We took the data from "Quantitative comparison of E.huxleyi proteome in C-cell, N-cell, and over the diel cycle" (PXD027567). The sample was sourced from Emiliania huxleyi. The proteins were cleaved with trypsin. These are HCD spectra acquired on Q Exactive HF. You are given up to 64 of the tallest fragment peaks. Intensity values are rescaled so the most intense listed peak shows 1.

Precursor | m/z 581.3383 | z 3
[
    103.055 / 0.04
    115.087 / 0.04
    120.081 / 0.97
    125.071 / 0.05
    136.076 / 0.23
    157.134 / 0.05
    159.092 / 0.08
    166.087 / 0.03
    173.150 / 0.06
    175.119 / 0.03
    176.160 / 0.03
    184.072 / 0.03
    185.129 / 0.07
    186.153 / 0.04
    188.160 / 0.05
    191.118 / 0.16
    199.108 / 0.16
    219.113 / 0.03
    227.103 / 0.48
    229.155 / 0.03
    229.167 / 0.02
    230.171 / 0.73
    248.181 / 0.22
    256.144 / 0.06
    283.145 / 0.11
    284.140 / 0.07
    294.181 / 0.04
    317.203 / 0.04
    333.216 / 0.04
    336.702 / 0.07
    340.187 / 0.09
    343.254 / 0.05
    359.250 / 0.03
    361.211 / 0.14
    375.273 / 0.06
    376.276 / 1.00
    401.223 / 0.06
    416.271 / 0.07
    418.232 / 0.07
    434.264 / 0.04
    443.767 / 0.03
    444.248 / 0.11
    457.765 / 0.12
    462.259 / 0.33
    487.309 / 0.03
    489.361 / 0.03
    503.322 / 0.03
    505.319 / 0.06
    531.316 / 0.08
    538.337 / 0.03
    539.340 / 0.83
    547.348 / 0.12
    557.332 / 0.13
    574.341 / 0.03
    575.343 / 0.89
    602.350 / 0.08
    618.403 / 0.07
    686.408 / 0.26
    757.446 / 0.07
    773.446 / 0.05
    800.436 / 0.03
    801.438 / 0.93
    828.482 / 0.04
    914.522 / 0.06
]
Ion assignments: 120.081 [Imm-F]; 136.076 [Imm-Y]; 157.134 [internal LA-CO]; 185.129 [internal LA]; 191.118 [internal AF-CO]; 199.108 [internal PE-CO]; 219.113 [internal AF]; 227.103 [internal PE]; 230.171 [whole tag]; 333.216 [a1]; 340.187 [internal IPE]; 359.250 [y1-NH3]; 361.211 [b1]; 376.276 [y1]; 434.264 [a2]; 444.248 [b2-H2O]; 462.259 [b2]; 539.340 [y2]; 547.348 [a3]; 557.332 [b3-H2O]; 575.343 [b3]; 686.408 [y3]; 757.446 [y4]; 773.446 [a5]; 801.438 [b5]; 828.482 [y5]; 914.522 [b6]
Likeliest peptide: [+229.1629]-MTIPELAAFYK[+229.1629]
Probability correct: 99%
Modifications: a TMT 6/10/11-plex tag on the N-terminus and a TMT 6/10/11-plex tag on K11; Formula: C77[13C]8H134N14[15N]2O20S; Error: +2.3 ppm; Matched intensity: 80%; Bonds covered: 9 of 10; Protein match: phosphopyruvate hydratase (ENO1, R1ELY8); Protein's organism: Emiliania huxleyi; Neutral mass: 1740.993 Da